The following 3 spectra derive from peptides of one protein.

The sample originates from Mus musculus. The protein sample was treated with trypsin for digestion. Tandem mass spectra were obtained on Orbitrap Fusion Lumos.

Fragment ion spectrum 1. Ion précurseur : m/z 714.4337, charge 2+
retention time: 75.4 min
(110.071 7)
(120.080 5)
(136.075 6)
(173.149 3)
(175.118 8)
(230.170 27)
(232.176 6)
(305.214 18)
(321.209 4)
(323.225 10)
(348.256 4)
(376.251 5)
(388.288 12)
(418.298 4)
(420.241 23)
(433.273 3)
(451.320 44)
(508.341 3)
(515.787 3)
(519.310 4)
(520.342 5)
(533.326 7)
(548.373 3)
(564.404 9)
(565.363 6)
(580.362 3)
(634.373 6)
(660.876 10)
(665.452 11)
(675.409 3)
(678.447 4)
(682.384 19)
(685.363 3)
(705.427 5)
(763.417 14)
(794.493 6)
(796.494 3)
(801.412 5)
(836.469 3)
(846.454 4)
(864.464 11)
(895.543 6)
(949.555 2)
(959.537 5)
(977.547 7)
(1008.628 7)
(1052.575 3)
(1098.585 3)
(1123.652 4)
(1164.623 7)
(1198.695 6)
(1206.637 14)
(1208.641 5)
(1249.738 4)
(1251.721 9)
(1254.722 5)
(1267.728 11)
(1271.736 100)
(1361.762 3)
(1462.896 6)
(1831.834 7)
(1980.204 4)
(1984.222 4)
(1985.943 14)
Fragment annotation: 451.32: y1 +K[+304.2071], 564.40: y2 +L, 665.45: y3 +T, 794.49: y4 +E, 895.54: y5 +T, 1008.63: y6 +L, 420.24: b1 +[+304.2071]-D, 533.33: b2 +L, 634.37: b3 +T, 763.42: b4 +E, 864.46: b5 +T, 977.55: b6 +L, 846.45: b5-H2O, 959.54: b6-H2O, 836.47: a5, 949.56: a6, 705.43: precursor-H2O++, 305.21: intact tag
ID: [+304.2071]-DLTETLK[+304.2071], very strong, 99%

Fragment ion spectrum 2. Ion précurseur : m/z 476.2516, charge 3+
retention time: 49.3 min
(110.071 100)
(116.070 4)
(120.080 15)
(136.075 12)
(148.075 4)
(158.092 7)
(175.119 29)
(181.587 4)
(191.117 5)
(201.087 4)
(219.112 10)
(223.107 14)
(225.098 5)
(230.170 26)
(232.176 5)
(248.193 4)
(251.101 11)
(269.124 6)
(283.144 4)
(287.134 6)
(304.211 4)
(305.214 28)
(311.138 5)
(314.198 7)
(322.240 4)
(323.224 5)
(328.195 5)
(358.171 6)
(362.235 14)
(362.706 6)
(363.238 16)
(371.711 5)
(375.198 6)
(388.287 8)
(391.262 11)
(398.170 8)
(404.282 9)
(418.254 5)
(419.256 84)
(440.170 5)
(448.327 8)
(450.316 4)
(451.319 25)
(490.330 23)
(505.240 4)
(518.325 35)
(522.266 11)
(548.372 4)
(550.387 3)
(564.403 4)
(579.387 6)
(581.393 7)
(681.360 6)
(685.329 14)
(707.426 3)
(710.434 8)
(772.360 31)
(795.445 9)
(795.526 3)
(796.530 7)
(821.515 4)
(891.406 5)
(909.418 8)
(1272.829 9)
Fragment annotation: 175.12: y1 +R, 375.20: y3 +AE, 522.27: y4 +F, 685.33: y5 +Y, 772.36: y6 +S, 909.42: y7 +H, 419.26: b1 +[+304.2071]-N, 518.33: b2 +V, 328.20: b3++ +H, 371.71: b4++ +S, 158.09: y1-NH3, 287.13: y2-NH3, 358.17: y3-NH3, 505.24: y4-NH3, 891.41: y7-H2O, 362.71: b4-H2O++, 391.26: a1, 490.33: a2, 191.12: internal-FA-CO, 201.09: internal-AE, 219.11: internal-FA, 223.11: internal-SY-CO, 225.10: internal-HS, 251.10: internal-SY, 283.14: internal-YF-CO, 311.14: internal-YF, 398.17: internal-SYF, 110.07: immonium H, 120.08: immonium F, 136.08: immonium Y, 305.21: intact tag
ID: [+304.2071]-NVHSYFAER, very strong, 99%

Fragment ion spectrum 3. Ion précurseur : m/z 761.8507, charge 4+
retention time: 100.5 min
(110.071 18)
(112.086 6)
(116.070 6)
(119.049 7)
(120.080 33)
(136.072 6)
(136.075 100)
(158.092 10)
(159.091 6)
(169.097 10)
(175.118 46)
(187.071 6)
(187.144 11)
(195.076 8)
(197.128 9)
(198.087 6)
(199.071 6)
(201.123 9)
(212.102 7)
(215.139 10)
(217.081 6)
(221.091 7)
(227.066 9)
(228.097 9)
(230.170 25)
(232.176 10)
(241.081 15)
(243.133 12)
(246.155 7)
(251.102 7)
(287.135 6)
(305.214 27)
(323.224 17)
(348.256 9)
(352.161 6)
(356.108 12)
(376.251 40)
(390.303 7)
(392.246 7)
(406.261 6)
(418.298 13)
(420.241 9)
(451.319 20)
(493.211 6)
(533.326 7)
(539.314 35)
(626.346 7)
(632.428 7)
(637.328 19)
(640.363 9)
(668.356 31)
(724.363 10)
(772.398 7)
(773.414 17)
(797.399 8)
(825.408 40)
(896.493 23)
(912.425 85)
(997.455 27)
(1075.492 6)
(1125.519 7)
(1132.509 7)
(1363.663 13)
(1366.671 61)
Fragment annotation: 175.12: y1 +R, 637.33: y5, 724.36: y6 +S, 825.41: y7 +T, 997.46: y9 +GD, 1125.52: y10 +Q, 376.25: b1 +[+304.2071]-A, 539.31: b2 +Y, 668.36: b3 +E, 797.40: b4 +E, 912.43: b5 +D, 1075.49: b6 +Y, 1132.51: b7 +G, 158.09: y1-NH3, 287.14: y2-NH3, 348.26: a1, 640.36: a3, 187.14: internal-TL-CO, 197.13: internal-TL-H2O, 199.07: internal-DT-H2O, 215.14: internal-TL, 217.08: internal-DT, 221.09: internal-YG, 243.13: internal-LE, 112.09: immonium R-NH3, 136.08: immonium Y, 305.21: intact tag
ID: [+304.2071]-AYEEDYGSTLEEDIQGDTSGYLER, very strong, 99%

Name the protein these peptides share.
Annexin A8 (Anxa8, O35640).

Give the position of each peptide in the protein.
DLTETLK (70-76), AYEEDYGSTLEEDIQGDTSGYLER (134-157), NVHSYFAER (253-261).

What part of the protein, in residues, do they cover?
They cover 40 of 327 residues (12%).